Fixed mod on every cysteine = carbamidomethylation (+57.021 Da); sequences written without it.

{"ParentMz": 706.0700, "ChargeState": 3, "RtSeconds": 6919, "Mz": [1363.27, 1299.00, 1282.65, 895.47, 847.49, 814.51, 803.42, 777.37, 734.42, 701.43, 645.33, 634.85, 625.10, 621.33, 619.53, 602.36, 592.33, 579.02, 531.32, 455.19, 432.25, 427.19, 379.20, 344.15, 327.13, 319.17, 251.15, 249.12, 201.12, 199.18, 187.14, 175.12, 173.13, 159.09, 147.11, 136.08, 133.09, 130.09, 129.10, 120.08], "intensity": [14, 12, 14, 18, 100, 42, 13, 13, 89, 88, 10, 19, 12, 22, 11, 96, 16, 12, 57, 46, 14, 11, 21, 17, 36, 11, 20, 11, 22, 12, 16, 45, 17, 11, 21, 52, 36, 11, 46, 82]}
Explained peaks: int(IS-CO) 173.13, y1 175.12, int(IS) 201.12, b2 251.15, y3 319.17, int(PND) 327.13, b3 379.20, y4 432.25, int(PNDQ) 455.19, y5 531.32, y6 602.36, b5 621.33, y12++ 634.85, y7 701.43, b6 734.42, y8 814.51, b7 847.49
Proposed sequence: IHQIELIPNDQLVAVISGR picked at isotope +1 (confidence 0.90)
Mods: none
Cleavages seen: 12 of 18
Source protein: Serine/threonine-protein kinase MRCK alpha (CDC42BPA, Q5VT25)
Position in protein: 1268-1286
Neutral mass: 2115.188 Da (M+1 peak)

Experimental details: Sample from Homo sapiens. Sample details: run type: fraction series; strain: HEK293; material: cells; dose: 1 mg peptide; fraction: 03. The sample was digested using trypsin. The method of fragmentation was HCD.